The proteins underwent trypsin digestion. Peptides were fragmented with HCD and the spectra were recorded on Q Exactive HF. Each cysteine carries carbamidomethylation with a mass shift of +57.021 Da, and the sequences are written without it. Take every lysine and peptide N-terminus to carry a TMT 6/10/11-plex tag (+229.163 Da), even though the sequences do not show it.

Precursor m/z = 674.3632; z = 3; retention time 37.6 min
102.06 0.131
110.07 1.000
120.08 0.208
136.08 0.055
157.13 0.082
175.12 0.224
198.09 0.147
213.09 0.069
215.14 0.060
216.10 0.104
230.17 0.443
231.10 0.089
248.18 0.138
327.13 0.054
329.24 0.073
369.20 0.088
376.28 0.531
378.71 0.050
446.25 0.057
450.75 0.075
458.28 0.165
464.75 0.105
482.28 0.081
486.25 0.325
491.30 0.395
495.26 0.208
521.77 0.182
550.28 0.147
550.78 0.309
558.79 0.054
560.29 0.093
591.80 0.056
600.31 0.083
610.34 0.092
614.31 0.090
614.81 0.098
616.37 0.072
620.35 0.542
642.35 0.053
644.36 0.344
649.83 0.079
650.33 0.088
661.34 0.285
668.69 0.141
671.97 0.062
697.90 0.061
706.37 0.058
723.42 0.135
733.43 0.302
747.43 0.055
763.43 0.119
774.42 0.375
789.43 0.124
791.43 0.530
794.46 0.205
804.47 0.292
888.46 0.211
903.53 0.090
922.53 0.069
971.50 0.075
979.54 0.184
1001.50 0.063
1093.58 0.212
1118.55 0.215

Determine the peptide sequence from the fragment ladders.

With m/z 674.3632 and charge 3+, the precursor has a neutral mass of 2020.068 Da.

y-ion series, C-terminus onward, starting at 19.018 (water plus a proton):
y1 376.28: +357.26 = K(+229.16)
y2 491.30: +115.02 = D
y3 620.35: +129.05 = E
y4 733.43: +113.08 = L/I
y5 804.47: +71.04 = A
y6 903.53: +99.06 = V
Delta (MH+ - last y): 1117.55 = a stretch of undetermined residues

The b series goes from the N-terminus, and its starting value is a proton (1.007):
b2 446.25: +445.24 = a gap (could be D + T, or E + S, after taking off the terminal +229.16, in either order)
b3 560.29: +114.04 = N
b4 661.34: +101.05 = T
b5 774.42: +113.08 = L/I
b6 888.46: +114.04 = N
b8 1118.55: +230.09 = a gap (could be E + T, or M + V, in either order)

These singly charged ions give only part of the sequence: [445.24 Da]NTLN[230.09 Da]VALEDK. I and L are not distinguished.

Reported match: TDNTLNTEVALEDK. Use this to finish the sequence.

(+229.16)-TD weighs 445.238, for the gap of 445.24.
TE weighs 230.090, for the gap of 230.09.
Peptide mass: 2020.073 Da (calculated).

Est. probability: 99%
Peaks accounted for:
- y1, 376.28
- y2, 491.30
- y3, 620.35
- y4, 733.43
- y5, 804.47
- y6, 903.53
- b2, 446.25
- b3, 560.29
- b4, 661.34
- b5, 774.42
- b6, 888.46
- b8, 1118.55
- b7-18, 971.50
- precursor-17(3+), 668.69
- imm(E), 102.06
- whole tag, 230.17